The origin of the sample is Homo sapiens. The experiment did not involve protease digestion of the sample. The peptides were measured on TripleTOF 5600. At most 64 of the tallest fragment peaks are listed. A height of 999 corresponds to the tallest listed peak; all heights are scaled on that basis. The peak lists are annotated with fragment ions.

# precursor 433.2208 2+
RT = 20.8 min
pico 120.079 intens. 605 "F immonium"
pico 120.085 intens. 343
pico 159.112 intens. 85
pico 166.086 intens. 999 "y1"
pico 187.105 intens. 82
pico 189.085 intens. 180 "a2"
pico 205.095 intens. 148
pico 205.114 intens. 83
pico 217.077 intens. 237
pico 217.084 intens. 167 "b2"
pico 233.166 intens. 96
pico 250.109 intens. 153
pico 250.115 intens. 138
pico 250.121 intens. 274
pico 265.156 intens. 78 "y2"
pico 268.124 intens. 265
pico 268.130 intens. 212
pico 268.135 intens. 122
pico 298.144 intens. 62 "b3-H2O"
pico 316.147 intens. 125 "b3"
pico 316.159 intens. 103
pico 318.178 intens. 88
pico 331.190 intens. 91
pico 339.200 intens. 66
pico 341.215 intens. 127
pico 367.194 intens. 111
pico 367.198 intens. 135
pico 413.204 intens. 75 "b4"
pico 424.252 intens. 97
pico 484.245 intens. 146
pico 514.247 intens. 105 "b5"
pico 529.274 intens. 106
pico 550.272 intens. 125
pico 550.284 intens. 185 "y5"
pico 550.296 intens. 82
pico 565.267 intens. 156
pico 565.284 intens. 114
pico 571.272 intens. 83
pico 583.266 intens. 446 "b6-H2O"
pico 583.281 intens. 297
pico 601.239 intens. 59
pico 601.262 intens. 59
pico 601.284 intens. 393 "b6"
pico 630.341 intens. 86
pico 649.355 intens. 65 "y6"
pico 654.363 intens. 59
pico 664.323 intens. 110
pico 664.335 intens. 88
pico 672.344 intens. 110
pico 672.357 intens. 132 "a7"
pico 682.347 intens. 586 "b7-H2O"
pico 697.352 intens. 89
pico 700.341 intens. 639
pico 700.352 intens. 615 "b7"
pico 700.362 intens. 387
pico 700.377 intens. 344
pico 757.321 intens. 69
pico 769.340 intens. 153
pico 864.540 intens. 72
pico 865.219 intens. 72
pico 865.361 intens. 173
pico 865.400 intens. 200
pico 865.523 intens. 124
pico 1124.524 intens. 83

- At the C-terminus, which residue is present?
  Phenylalanine, symbol F.

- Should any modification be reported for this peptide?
  No reportable modification.

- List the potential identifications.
  #1 SEVPTSVF (secure, 98%)

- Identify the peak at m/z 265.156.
  Peak m/z 265.156 -> y2: the last 2 residues (VF), charge 1+.

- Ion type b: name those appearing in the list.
  b2, b3, b4, b5, b6 and b7.